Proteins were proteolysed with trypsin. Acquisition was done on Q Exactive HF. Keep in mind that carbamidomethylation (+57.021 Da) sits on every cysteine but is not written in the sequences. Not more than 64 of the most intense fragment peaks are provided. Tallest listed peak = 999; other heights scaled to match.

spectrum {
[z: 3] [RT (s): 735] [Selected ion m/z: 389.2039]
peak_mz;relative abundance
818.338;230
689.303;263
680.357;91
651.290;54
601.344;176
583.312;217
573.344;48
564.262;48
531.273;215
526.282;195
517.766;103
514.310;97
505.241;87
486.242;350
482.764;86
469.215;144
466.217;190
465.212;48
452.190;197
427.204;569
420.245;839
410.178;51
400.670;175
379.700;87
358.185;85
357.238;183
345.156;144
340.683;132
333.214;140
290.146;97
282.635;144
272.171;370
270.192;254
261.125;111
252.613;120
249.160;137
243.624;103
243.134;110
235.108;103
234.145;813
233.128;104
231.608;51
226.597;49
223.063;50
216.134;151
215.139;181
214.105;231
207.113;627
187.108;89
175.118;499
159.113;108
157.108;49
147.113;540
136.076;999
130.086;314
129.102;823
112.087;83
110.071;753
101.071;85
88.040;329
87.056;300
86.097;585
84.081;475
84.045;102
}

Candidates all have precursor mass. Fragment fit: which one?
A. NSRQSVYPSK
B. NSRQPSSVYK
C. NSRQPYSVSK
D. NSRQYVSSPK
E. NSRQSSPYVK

NSRQPYSVSK, listed as C.

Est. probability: 0.99
Interpreted peaks: 147.113 y1 | 234.145 y2 | 333.214 y3 | 420.245 y4 | 583.312 y5 | 680.357 y6 | 340.683 y6++ | 482.764 y8++ | 526.282 y9++ | 358.185 b3 | 486.242 b4 | 243.624 b4++ | 129.102 y1-H2O | 130.086 y1-NH3 | 216.134 y2-H2O | 517.766 y9-NH3++ | 469.215 b4-NH3 | 235.108 b4-NH3++ | 87.056 a1 | 84.045 imm Q-NH3 | 84.081 imm K-NH3 | 101.071 imm Q | 112.087 imm R-NH3 | 136.076 imm Y
Likely interfering peptide: RIPFSHHDR, 3+, precursor 388.87. Ions: 175.118 y1 | 270.192 b2 | 290.146 y2 | 427.204 y3 | 514.310 b4 | 564.262 y4 | 601.344 b5